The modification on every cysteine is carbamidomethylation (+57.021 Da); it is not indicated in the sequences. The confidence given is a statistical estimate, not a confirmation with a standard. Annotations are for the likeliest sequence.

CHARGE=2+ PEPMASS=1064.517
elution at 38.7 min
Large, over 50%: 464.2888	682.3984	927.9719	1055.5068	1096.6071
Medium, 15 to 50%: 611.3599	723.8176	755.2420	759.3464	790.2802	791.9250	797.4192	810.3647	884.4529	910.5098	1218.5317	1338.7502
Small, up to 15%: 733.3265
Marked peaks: 464.2888 -> y4; 611.3599 -> y5; 682.3984 -> y6; 723.8176 -> b14(2+); 759.3464 -> b15(2+); 790.2802 -> b8; 797.4192 -> y7; 884.4529 -> y16(2+); 910.5098 -> y8; 927.9719 -> y17(2+); 1055.5068 -> precursor-H2O(2+); 1096.6071 -> y10; 1218.5317 -> b12; 1338.7502 -> y12
Candidate sequences: {"GTDSGENENKSVLDAFFLGK": "90%"}
Theoretical neutral mass: 2127.0120 Da; Matched intensity: 91%; Bond coverage: 9 of 19; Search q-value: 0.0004; Precursor neutral mass: 2127.019 Da

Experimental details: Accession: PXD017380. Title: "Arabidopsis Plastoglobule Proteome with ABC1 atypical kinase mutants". The sample originates from Arabidopsis thaliana. Sample details: strain: Col-0; time: 2.5 weeks growth; medium: soil, 16 hour photoperiod. Enzyme: trypsin. Measured on Q Exactive.